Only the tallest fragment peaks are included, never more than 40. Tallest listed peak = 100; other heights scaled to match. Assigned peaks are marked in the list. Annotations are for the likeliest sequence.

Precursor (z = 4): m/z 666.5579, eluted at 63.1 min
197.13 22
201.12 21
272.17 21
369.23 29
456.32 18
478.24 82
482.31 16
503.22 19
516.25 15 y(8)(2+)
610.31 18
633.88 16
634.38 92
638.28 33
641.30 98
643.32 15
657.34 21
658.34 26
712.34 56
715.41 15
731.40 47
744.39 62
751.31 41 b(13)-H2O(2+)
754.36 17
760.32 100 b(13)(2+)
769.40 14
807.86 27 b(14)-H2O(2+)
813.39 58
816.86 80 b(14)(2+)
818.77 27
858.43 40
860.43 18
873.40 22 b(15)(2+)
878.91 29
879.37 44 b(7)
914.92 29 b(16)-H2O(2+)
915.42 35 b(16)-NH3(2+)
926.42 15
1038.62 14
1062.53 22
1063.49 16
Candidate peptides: {"EDEDPHRPPTSEELLTAYGYM[Carbamidomethyl]R": 0.30, "anything else": 0.70}
Measured neutral mass: 2662.202 Da

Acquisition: The origin of the sample is Homo sapiens. Sample details: material: cells; extract: anti-Flag immunoprecipitation. Proteins were digested with trypsin. Measured on Q Exactive HF (HCD).